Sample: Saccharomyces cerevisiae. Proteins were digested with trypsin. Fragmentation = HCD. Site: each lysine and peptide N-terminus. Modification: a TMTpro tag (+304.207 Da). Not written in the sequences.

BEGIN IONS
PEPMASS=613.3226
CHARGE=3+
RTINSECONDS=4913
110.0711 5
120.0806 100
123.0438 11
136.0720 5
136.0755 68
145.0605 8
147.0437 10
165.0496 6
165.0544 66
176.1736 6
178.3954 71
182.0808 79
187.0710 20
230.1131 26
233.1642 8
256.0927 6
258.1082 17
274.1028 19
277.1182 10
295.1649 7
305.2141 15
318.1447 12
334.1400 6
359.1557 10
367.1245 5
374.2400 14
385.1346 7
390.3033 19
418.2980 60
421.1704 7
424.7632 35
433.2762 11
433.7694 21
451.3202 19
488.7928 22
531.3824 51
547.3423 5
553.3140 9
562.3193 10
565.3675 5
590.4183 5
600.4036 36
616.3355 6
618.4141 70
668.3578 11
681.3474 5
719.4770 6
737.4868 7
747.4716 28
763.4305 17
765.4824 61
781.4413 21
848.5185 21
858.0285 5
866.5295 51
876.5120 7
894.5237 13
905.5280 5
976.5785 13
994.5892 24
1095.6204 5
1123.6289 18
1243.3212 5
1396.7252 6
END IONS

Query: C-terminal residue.
Tyrosine, Y.

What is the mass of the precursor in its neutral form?
Neutral mass: 1836.946 Da; formula: (m/z − 1.00728) × 3.

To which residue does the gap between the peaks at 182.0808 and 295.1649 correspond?
The gap comes to 113.0841. The residue that fits is leucine or isoleucine (L/I), residue mass 113.0841.

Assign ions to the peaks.
120.0806 F immonium, 182.0808 y1, 618.4141 b3, 136.0755 Y immonium, 765.4824 b4, 418.2980 b1, 531.3824 b2, 866.5295 b5, 600.4036 b3-H2O, 747.4716 b4-H2O, 230.1131 internal TQ, 994.5892 b6, 848.5185 b5-H2O, 187.0710 internal GE, 390.3033 a1, 274.1028 internal ESG, 1123.6289 b7, 258.1082 internal QE, 305.2141 cleaved tag, 976.5785 b6-H2O, 277.1182 internal EF, 359.1557 internal TQE, 145.0605 internal SG, 295.1649 y2, 737.4868 a4, 421.1704 internal SGEF, 1396.7252 b10, 334.1400 internal GEF, 256.0927 internal ESG-H2O, 590.4183 a3

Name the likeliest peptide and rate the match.
ILSFTQESGEFLY (confidence 0.99)

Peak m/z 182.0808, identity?
The peak at m/z 182.0808 comes from y1, that is, the last residue (Y), charge 1+.

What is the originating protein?
Outer spore wall assembly protein SHE10 (SHE10, P53075), residues 500 to 512.

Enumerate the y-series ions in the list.
y1 and y2.

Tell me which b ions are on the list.
b1, b2, b3, b4, b5, b6, b7 and b10.